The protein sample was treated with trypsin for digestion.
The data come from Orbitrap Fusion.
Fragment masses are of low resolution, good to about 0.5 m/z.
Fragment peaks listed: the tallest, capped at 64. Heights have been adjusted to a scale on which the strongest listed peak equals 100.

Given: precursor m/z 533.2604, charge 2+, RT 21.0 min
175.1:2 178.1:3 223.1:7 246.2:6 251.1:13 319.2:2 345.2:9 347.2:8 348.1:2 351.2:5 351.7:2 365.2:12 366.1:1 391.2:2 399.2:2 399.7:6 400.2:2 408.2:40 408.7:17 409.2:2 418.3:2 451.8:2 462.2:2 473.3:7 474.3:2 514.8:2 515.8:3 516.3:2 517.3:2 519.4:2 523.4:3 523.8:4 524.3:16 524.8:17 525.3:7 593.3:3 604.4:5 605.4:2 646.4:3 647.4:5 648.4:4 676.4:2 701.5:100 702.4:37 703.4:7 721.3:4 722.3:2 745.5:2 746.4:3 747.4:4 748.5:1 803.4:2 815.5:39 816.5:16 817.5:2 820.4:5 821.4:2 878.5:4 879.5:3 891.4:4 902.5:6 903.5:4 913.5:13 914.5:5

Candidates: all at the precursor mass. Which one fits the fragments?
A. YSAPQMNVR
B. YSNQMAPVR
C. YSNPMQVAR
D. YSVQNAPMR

Result: C, YSNPMQVAR. b and y ion matches: 9 for A, 10 for B, 18 for C and 8 for D.

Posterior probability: 0.99
Annotated peaks: {"175.1": "y1", "246.2": "y2", "345.2": "y3", "473.3": "y4", "604.4": "y5", "701.5": "y6", "351.2": "y6^2+", "815.5": "y7", "408.2": "y7^2+", "902.5": "y8", "251.1": "b2", "365.2": "b3", "462.2": "b4", "593.3": "b5", "721.3": "b6", "820.4": "b7", "891.4": "b8", "347.2": "b3-H2O", "803.4": "b7-NH3", "223.1": "a2", "524.3": "precursor-H2O^2+", "366.1": "b3 isotope", "474.3": "y4 isotope", "605.4": "y5 isotope", "702.4": "y6 isotope", "722.3": "b6 isotope", "816.5": "y7 isotope", "821.4": "b7 isotope", "903.5": "y8 isotope"}